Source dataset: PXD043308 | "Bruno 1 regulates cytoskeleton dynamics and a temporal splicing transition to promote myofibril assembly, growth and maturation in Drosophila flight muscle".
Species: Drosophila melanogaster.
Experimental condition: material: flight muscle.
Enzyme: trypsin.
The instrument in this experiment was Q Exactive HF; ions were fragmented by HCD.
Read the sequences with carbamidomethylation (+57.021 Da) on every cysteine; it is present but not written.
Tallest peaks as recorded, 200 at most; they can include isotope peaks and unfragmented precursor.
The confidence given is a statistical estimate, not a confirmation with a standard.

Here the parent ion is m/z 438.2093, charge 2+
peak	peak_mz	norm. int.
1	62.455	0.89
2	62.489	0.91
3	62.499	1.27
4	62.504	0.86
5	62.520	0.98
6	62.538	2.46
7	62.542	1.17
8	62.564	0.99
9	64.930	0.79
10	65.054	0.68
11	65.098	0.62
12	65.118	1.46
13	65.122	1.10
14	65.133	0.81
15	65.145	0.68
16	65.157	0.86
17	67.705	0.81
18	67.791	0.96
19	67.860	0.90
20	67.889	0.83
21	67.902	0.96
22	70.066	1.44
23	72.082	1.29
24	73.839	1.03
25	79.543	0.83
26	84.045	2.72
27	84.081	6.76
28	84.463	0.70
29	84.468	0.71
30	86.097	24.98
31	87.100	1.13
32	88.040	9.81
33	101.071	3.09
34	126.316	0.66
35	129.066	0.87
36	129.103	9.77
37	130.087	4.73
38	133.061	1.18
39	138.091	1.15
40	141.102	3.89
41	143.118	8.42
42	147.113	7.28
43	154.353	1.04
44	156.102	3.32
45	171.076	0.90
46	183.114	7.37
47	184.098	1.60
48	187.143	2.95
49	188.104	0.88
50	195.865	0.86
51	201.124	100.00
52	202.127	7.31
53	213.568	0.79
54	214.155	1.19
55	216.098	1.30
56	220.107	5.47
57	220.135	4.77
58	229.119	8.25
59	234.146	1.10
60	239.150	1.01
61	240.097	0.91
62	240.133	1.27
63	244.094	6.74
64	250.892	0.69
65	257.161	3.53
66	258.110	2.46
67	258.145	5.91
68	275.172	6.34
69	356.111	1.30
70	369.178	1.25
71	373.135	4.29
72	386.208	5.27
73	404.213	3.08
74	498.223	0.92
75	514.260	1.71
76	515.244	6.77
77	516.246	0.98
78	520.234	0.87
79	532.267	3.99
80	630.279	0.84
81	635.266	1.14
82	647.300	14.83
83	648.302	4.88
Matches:
1) DLDQEQK: confident, 98%
Mods: none; Chemical formula: C35H58N10O16; Theoretical neutral mass: 874.4032 Da; Error: +0.9 ppm; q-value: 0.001
Peak annotations:
y1: 147.113
y2: 275.172
y3: 404.213
y5: 647.300
b2: 229.119
y1-18: 129.103
y1-17: 130.087
y2-18: 257.161
y2-17: 258.145
y3-18: 386.208
y4-18: 514.260
y4-17: 515.244
y5-17: 630.279
a1: 88.040
a2: 201.124
int DQ-28: 216.098
int QE-18: 240.097
int DQ: 244.094
int QE: 258.110
int DQE: 373.135
E-18 immonium: 84.045
K-17 immonium: 84.081
L/I immonium: 86.097
Q immonium: 101.071
L/I immonium 13C: 87.100
a2 13C: 202.127
y4-17 13C: 516.246
y5 13C: 648.302